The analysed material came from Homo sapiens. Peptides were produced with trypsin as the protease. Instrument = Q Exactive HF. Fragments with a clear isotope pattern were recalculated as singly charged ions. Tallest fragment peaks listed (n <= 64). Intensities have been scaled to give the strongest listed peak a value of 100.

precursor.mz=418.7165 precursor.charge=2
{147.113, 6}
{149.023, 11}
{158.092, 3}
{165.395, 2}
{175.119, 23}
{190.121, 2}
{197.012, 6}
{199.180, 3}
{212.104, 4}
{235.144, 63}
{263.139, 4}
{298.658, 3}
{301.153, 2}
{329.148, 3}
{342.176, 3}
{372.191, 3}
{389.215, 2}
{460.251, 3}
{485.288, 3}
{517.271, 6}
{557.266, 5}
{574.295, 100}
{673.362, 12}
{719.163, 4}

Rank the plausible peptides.
YVGENVR, high, 98%

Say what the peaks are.
158.092 y(1)-NH3+
175.119 y(1)+
235.144 a(2)+
263.139 b(2)+
517.271 y(4)+
557.266 y(5)-NH3+
574.295 y(5)+
673.362 y(6)+

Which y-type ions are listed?
y1, y4, y5 and y6.

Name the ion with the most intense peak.
The ion y(5)+ accounts for m/z 574.295: the last 5 residues (GENVR), charge 1+.

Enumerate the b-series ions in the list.
b2.

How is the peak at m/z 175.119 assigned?
m/z 175.119 represents y(1)+, namely the last residue (R), charge 1+.